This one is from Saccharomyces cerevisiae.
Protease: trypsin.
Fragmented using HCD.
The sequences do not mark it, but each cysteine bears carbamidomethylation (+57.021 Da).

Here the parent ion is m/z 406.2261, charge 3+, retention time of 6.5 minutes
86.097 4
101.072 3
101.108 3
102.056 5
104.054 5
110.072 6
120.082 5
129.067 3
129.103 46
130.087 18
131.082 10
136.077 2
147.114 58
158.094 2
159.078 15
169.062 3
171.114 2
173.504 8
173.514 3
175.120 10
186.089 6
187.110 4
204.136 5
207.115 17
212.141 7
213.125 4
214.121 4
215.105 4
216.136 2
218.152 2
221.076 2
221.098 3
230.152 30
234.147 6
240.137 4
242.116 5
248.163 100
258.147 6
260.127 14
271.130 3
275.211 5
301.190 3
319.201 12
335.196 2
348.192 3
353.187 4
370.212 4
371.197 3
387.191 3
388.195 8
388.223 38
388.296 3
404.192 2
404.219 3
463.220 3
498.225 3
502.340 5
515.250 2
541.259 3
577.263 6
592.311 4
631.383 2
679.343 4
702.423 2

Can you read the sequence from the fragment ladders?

The uncharged mass of the precursor at m/z 406.2261 (3+) is 1215.656 Da.

Reading the y ions from the C-terminus, with water plus a proton (19.018) as the start:
y1 147.114: +128.096 = K
y2 275.211: +128.097 = K
y3 388.296: +113.085 = L/I
y4 502.340: +114.044 = N
y5 631.383: +129.043 = E
y6 702.423: +71.040 = A
From the final y ion to the whole peptide (MH+): 514.24 = unidentified residues

We read the b series from the N-terminus, starting from a proton (1.007):
b2 258.147: +257.140 = maybe E + K, or R + T; order not shown
b3 387.191: +129.044 = E
b4 515.250: +128.059 = Q

So far the sequence reads [257.140]EQAENLKK, with masses in place of the unread parts. I and L are not distinguished.

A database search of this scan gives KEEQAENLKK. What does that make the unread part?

Gap 257.140 -> KE (257.138)
The peptide's calculated mass is 1215.646 Da.

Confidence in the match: confident, 99%
Annotation: 147.114: y1, 129.103: y1-H2O, 230.152: a2, 130.087: y1-NH3, 258.147: b2, 102.056: E immonium, 502.340: y4, 275.211: y2, 86.097: L/I immonium, 240.137: b2-H2O, 387.191: b3, 388.296: y3, 463.220: b8-NH3++, 101.108: a1, 101.072: Q immonium, 498.225: b4-NH3, 515.250: b4, 631.383: y5, 702.423: y6